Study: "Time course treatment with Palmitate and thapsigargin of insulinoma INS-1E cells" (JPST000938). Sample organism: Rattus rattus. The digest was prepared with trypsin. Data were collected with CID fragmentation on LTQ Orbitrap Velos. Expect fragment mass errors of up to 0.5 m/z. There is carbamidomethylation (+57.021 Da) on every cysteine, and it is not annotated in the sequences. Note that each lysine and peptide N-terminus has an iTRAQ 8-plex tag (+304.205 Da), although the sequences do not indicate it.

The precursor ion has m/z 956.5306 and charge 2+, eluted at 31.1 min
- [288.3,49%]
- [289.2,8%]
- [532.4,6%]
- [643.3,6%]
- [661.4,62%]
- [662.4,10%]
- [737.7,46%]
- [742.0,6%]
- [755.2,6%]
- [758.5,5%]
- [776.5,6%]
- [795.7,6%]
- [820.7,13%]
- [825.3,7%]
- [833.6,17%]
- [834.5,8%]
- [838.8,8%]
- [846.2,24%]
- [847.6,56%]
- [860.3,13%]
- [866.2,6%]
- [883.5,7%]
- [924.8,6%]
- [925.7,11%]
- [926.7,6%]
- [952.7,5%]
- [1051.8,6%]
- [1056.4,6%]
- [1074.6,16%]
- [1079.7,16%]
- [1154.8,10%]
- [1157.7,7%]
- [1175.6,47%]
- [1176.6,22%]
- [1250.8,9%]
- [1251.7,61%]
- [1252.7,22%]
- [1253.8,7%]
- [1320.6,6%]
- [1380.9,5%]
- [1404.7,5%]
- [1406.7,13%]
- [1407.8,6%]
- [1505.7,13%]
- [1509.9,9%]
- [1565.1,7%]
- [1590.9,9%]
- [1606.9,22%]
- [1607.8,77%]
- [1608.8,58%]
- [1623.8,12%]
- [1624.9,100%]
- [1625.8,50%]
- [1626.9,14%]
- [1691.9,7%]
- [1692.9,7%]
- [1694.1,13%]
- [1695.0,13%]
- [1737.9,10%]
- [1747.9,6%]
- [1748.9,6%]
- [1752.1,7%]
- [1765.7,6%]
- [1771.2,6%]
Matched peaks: 288.3: y2; 532.4: y4; 661.4: y5; 776.5: y6; 833.6: y7; 1074.6: y9; 1175.6: y10; 737.7: b1; 838.8: b2; 1079.7: b4; 1251.7: b6; 1380.9: b7; 1509.9: b8; 1624.9: b9; 1737.9: b10; 643.3: y5-H2O; 758.5: y6-H2O; 1157.7: y10-H2O; 820.7: b2-H2O; 1606.9: b9-H2O; 1607.8: b9-NH3; 1051.8: a4; 662.4: y5 isotope; 834.5: y7 isotope; 1176.6: y10 isotope; 1252.7: b6 isotope; 1608.8: b9-NH3 isotope; 1625.8: b9 isotope
First choice: KTIQGDEEDLR
Match confidence: 99%
Modified residues: only the fixed ones
Chemical formula: C67[13C]14H138N22[15N]2O28
Calculated mass: 1911.0523 Da
Precursor neutral mass: 1911.047 Da